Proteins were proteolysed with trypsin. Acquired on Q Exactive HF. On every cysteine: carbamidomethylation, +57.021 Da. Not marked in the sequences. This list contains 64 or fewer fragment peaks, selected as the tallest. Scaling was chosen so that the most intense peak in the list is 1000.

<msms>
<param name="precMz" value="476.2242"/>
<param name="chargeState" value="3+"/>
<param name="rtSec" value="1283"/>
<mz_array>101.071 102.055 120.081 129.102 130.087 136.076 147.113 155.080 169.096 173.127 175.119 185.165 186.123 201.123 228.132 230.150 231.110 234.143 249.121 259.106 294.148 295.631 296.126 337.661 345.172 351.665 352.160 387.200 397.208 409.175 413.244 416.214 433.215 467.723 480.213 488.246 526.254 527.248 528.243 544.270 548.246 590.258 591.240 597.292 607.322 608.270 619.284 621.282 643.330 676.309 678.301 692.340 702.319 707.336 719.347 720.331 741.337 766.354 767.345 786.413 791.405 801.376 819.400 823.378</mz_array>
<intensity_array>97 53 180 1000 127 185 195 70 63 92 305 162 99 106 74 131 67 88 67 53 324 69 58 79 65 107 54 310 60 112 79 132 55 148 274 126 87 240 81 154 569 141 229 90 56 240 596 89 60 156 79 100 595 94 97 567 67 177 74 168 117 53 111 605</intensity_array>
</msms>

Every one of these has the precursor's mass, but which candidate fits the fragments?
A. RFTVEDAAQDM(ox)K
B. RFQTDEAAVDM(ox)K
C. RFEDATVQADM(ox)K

C. Totals of matched b and y ions: 5 for A, 3 for B and 11 for C.

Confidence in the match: 99%
Identified fragments:
Q immonium: 101.071
E immonium: 102.055
F immonium: 120.081
y1-H2O: 129.102
y1-NH3: 130.087
y1: 147.113
internal-TV-CO: 173.127
internal-TV: 201.123
y2-CH4SO: 230.150
y2: 294.148
y5-H2O++: 295.631
y5-NH3++: 296.126
b6-H2O++: 351.665
b6-NH3++: 352.160
y3: 409.175
y4-CH4SO: 416.214
b3: 433.215
y4: 480.213
y5-CH4SO: 544.270
b4: 548.246
y5-H2O: 590.258
y5-NH3: 591.240
y5: 608.270
b5: 619.284
a6: 692.340
b6-H2O: 702.319
y6: 707.336
b6: 720.331
a7: 791.405
b7: 819.400
Probable co-eluting peptide: KGFMTPDR/2 at m/z 476.24, with y1 175.119, b2 186.123, y3 387.200, y4 488.246, y6 766.354, y7 823.378